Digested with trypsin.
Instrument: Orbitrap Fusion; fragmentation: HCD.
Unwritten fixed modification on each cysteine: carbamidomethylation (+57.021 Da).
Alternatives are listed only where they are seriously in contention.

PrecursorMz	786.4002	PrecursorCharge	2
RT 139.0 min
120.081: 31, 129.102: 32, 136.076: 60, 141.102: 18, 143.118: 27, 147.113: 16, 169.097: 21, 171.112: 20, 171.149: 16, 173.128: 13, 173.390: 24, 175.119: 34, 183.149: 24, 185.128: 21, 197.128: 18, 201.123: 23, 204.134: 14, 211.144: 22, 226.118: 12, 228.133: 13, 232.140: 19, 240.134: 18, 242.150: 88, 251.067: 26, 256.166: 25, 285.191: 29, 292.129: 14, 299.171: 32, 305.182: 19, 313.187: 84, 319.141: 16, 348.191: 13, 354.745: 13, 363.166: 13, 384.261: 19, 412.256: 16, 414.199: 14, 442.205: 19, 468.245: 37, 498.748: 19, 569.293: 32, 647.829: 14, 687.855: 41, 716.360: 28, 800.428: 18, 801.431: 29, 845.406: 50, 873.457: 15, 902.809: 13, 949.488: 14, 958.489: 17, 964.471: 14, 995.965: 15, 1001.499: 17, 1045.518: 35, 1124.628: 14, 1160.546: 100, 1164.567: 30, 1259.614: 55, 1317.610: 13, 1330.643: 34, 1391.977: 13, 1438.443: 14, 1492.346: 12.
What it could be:
- AGIAVDSIEFTYTGK 99%
Modified residues: none; Chemical formula: C71H110N16O24; Calculated mass: 1570.7879 Da; Error: -1.3 ppm; Matched intensity: 56%; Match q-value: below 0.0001; Observed mass: 1570.786 Da; Residues whose order the peaks leave open: A1-I3
Explained peaks: 120.08 [Imm-F], 129.10 [y1-H2O], 136.08 [Imm-Y], 143.12 [int(GI-CO)], 147.11 [y1], 171.11 [int(GI)], 173.13 [int(SI-CO)], 185.13 [int(IA)], 201.12 [int(SI)], 204.13 [y2], 242.15 [b3], 285.19 [a4], 305.18 [y3], 313.19 [b4], 384.26 [a5], 412.26 [b5], 414.20 [y7-H2O^2+], 468.25 [y4], 569.29 [y5], 716.36 [y6], 845.41 [y7], 958.49 [y8], 1045.52 [y9], 1160.55 [y10], 1259.61 [y11], 1330.64 [y12]